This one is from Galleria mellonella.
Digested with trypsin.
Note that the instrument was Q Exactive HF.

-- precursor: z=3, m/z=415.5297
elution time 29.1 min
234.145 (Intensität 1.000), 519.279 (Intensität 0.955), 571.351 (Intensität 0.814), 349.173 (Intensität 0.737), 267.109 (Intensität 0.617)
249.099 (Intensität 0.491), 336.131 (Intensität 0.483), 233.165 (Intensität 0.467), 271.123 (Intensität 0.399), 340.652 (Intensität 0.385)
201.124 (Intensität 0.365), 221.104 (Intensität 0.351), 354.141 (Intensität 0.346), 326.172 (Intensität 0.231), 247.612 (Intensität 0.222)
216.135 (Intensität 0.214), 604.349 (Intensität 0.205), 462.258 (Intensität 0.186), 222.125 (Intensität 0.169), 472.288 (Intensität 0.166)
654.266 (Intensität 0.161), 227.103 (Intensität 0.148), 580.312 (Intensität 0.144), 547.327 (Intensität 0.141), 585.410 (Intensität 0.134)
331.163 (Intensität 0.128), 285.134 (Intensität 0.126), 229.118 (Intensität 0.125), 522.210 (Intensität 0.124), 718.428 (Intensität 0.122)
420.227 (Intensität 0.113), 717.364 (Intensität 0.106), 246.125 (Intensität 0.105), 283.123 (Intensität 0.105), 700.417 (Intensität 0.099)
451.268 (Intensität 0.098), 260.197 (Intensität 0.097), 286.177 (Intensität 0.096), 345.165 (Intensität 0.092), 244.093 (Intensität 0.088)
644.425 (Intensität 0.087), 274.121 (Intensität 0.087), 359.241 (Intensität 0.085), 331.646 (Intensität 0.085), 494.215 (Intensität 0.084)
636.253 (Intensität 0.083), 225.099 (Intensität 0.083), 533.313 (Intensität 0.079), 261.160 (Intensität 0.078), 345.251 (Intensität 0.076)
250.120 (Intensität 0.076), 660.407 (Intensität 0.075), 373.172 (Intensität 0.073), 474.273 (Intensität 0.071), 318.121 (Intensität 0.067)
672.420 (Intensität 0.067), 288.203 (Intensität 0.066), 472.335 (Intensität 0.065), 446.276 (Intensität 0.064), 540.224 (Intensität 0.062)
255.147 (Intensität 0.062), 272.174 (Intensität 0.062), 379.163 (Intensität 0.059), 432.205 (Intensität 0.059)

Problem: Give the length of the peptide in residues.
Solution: 10 residues long.

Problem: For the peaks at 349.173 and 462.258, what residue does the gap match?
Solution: That is a gap of 113.085, so it matches leucine or isoleucine (L/I) (residue mass 113.084).

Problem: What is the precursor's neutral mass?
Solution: Applying (m/z − 1.00728) × 3 yields 1243.567 Da.

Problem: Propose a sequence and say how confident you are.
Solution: EHSWWGIDSK (0.99)

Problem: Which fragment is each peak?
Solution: int. ID-CO = 201.124; y2-H2O = 216.135; int. HS = 225.099; int. ID = 229.118; y2 = 234.145; int. SW-CO = 246.125; b2-H2O = 249.099; b2 = 267.109; int. SW = 274.121; y3-H2O = 331.163; b3-H2O = 336.131; y3 = 349.173; b3 = 354.141; int. GIDS = 373.172; y4 = 462.258; y5 = 519.279; b4-H2O = 522.210; b4 = 540.224

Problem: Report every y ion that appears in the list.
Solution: y2, y3, y4 and y5.

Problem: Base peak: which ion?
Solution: m/z 234.145 is y2: the last 2 residues (SK), charge 1+.